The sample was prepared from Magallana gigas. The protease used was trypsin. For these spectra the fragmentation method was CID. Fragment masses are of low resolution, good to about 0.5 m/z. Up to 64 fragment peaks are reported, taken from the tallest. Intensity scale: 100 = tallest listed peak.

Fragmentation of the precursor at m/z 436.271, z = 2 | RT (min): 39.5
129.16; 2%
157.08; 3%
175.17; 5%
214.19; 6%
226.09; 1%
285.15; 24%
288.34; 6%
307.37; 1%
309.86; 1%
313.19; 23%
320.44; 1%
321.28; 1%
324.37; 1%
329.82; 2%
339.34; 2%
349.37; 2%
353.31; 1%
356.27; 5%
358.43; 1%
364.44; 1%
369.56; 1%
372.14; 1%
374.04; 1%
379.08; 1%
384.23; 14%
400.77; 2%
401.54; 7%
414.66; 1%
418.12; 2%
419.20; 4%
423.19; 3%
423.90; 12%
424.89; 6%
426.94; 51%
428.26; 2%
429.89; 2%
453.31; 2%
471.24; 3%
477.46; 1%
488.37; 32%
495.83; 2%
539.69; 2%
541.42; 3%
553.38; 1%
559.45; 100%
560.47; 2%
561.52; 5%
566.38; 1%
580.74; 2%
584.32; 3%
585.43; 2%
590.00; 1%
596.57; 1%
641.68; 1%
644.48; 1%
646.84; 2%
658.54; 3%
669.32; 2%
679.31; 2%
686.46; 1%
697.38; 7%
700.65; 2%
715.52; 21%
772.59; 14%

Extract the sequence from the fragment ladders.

A precursor at m/z 436.271 with charge 2+ means a neutral mass of 870.527 Da.

The y ladder begins at 19.018 (water plus a proton) and is read from the C-terminus:
y1 175.17: +156.15 = R
y2 288.34: +113.17 = L/I
y3 401.54: +113.20 = L/I
y4 488.37: +86.83 = S
y5 559.45: +71.08 = A
y6 658.54: +99.09 = V
y7 715.52: +56.98 = G
y8 772.59: +57.07 = G
MH+ exceeds the last y ion by 98.94, corresponding to V

With a proton (1.007) as the starting point, the b ladder from the N-terminus reads:
b 214.19: +213.18 = maybe G + R, or N + V; order not shown
b 313.19: +99.00 = V
b 384.23: +71.04 = A
b 471.24: +87.01 = S
b 584.32: +113.08 = L/I
Last b ion to whole peptide (MH+, less water): 269.20 = maybe L/I + R; order not shown

Assigned peptide VGGVASLIR, theoretical mass 870.529 Da. The mass differences alone cannot distinguish L from I.

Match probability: 0.99
Peak identities: y1 = 175.17 | b3 = 214.19 | a4 = 285.15 | y2 = 288.34 | b4 = 313.19 | a5 = 356.27 | b5 = 384.23 | y3 = 401.54 | precursor-H2O 2+ = 426.94 | b6-H2O = 453.31 | b6 = 471.24 | y4 = 488.37 | y5-H2O = 541.42 | y5 = 559.45 | y5 isotope = 560.47 | b7 = 584.32 | y6 = 658.54 | y7 = 715.52 | y8 = 772.59